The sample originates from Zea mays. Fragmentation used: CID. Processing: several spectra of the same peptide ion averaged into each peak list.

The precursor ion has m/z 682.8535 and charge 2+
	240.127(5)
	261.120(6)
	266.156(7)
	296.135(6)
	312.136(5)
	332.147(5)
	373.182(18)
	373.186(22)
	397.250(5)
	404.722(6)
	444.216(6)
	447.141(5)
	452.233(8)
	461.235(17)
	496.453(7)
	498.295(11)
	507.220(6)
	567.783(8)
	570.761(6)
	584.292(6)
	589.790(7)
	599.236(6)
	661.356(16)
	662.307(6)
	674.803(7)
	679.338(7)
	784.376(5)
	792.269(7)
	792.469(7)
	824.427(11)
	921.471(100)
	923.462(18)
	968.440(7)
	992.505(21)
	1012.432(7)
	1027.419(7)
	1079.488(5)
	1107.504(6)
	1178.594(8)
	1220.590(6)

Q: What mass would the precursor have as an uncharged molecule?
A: Computed: 1363.692 Da. Method: (m/z − 1.00728) × 2.

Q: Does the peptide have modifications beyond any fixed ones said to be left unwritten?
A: Nope.

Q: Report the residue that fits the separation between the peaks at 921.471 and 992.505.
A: The residue matching the gap of 71.034 is alanine (A), residue mass 71.037.

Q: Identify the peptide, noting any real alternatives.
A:
  SVWAPYYTIHK (99%)

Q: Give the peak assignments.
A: int(PY) at 261.120, y2-H2O at 266.156, b3 at 373.186, y3 at 397.250, b4 at 444.216, y7-H2O 2+ at 452.233, y7 2+ at 461.235, y4 at 498.295, y9 2+ at 589.790, y5 at 661.356, y6 at 824.427, y7 at 921.471, b8 at 968.440, y8 at 992.505, y9 at 1178.594

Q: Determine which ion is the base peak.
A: mz=921.471; ion=y7; description=the last 7 residues (PYYTIHK), charge 1+